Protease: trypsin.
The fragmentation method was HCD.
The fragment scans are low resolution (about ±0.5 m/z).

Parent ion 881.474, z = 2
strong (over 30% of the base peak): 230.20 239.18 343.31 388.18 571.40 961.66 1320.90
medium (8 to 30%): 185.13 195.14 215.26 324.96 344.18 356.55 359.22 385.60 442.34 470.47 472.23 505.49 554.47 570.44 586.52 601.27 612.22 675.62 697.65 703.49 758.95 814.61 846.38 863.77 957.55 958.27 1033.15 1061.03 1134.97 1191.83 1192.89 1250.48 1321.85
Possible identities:
1. TQLVEMVADQTGLTKK: 0.90
Bonds covered: 5 of 15
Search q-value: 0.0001
From protein: DNA-binding protein HU (hup, Q9RZ89)
Residues: 37-52
Organism: Deinococcus radiodurans
Measured neutral mass: 1760.933 Da
Stretches of unproven order: T1-Q2, M6-V7, A8-K16
Matched peaks: 230.20 b2; 343.31 b3; 442.34 b4; 554.47 b5-17; 571.40 b5; 961.66 y9; 1191.83 y11; 1320.90 y12; 1321.85 y12 iso1